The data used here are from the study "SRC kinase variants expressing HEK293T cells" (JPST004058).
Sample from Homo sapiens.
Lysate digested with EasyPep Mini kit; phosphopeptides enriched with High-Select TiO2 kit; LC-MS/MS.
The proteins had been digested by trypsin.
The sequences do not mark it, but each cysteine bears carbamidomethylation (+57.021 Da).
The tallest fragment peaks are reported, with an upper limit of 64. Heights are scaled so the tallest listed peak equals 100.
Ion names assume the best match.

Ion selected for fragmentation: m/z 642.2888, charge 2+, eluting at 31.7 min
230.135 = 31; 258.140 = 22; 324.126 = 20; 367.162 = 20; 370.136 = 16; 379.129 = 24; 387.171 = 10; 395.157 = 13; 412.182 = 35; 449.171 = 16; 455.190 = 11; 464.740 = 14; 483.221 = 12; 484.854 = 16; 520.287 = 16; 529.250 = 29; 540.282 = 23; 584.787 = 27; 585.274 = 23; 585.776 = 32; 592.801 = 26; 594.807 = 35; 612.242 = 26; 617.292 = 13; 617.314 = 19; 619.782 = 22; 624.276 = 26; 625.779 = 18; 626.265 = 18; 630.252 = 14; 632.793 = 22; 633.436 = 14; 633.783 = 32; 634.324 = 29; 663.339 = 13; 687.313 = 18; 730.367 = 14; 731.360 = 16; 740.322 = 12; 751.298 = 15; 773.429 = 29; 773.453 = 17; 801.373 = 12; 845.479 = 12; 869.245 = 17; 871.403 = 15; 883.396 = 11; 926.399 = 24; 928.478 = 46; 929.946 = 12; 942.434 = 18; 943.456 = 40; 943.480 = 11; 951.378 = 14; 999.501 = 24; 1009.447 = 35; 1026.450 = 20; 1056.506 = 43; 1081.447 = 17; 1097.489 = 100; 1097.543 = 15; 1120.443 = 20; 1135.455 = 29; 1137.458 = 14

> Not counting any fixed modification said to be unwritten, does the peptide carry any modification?
Yes (phosphorylation on S7).

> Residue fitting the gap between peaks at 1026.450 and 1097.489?
Difference 71.039, in line with alanine (A) (residue mass 71.037).

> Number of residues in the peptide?
Length: 10 residues.

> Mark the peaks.
540.282 -> y4+, 1026.450 -> y8+, 1097.489 -> y9+ +A, 387.171 -> b3+ +WAE, 630.252 -> b5+ +DQ, 1137.458 -> b9+, 928.478 -> y8-H3PO4+, 464.740 -> y8-H3PO4++, 999.501 -> y9-H3PO4+, 612.242 -> b5-H2O+, 926.399 -> b8-H3PO4+, 1120.443 -> b9-NH3+, 633.783 -> prec-NH3++

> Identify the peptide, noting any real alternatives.
WAEDQNS(ph)LLK
Confidence in the match: 0.99